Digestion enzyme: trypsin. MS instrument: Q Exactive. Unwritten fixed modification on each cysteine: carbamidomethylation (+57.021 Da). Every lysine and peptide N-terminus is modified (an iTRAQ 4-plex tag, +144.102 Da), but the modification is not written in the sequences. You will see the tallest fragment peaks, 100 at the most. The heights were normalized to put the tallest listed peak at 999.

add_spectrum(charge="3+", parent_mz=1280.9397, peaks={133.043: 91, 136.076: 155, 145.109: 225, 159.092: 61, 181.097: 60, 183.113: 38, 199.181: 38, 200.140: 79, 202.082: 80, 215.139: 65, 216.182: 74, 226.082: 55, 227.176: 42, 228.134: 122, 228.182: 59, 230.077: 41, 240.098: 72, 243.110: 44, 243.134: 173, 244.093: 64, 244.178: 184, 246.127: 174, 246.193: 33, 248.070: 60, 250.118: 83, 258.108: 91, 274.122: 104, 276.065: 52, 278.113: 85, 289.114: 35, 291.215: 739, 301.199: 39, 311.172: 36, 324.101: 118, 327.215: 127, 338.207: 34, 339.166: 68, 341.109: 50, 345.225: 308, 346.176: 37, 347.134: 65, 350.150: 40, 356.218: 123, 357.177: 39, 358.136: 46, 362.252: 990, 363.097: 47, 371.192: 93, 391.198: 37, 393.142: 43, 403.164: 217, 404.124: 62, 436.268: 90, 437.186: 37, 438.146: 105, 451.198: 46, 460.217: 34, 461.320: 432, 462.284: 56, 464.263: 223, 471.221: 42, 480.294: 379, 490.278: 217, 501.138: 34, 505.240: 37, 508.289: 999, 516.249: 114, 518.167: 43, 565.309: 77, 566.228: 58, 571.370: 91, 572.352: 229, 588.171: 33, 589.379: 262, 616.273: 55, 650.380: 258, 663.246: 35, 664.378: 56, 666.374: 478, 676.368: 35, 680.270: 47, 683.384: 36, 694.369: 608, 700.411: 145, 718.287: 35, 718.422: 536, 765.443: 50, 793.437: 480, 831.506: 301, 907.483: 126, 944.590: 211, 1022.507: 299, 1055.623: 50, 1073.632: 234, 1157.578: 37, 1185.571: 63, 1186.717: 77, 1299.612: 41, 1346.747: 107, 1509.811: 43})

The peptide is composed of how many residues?
The peptide has 29 residues.

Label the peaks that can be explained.
m/z 133.043: immonium C(cam)
m/z 136.076: immonium Y
m/z 145.109: tag ion
m/z 159.092: immonium W
m/z 199.181: LI-CO internal
m/z 200.140: NL-CO internal
m/z 202.082: NS internal
m/z 215.139: IE-CO internal
m/z 216.182: a1
m/z 227.176: LI internal
m/z 228.134: NL internal
m/z 230.077: ND internal
m/z 240.098: EQ-H2O internal
m/z 243.110: QN internal
m/z 243.134: IE internal
m/z 244.093: DQ internal
m/z 244.178: b1
m/z 246.127: CI-CO internal
m/z 248.070: SC internal
m/z 250.118: YN-CO internal
m/z 258.108: EQ internal
m/z 274.122: CI internal
m/z 276.065: CD internal
m/z 278.113: YN internal
m/z 289.114: SNS internal
m/z 291.215: y1
m/z 324.101: YC internal
m/z 327.215: b2-H2O
m/z 338.207: IEL-H2O internal
m/z 339.166: EQV-H2O internal
m/z 345.225: b2
m/z 350.150: YW internal
m/z 356.218: IEL internal
m/z 357.177: EQV internal
m/z 358.136: DQN internal
m/z 362.252: y2
m/z 363.097: SCD internal
m/z 371.192: IEQ internal
m/z 391.198: LNY internal
m/z 393.142: NDY internal
m/z 403.164: CIE internal
m/z 404.124: CDQ internal
m/z 437.186: YCI internal
m/z 438.146: NYC internal
m/z 451.198: TYW internal
m/z 461.320: y3
m/z 471.221: DQNL internal
m/z 480.294: a3
m/z 490.278: b3-H2O
m/z 505.240: NLNY internal
m/z 508.289: b3
m/z 516.249: CIEL internal
m/z 518.167: CDQN internal
m/z 566.228: YCIE internal
m/z 571.370: y4-H2O
m/z 572.352: y4-NH3
m/z 589.379: y4
m/z 666.374: a4
m/z 694.369: b4
m/z 700.411: y5-H2O
m/z 718.422: y5
m/z 765.443: a5
m/z 793.437: b5
m/z 831.506: y6
m/z 907.483: b6
m/z 944.590: y7
m/z 1022.507: b7
m/z 1055.623: y8-H2O
m/z 1073.632: y8
m/z 1157.578: a8
m/z 1185.571: b8
m/z 1186.717: y9
m/z 1299.612: b9
m/z 1346.747: y10
m/z 1509.811: y11

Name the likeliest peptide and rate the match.
VTYWVNDYNSNSCDQNLNYCIELIEQVAK
Certainty: 0.99

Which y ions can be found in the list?
y1, y2, y3, y4, y5, y6, y7, y8, y9, y10 and y11.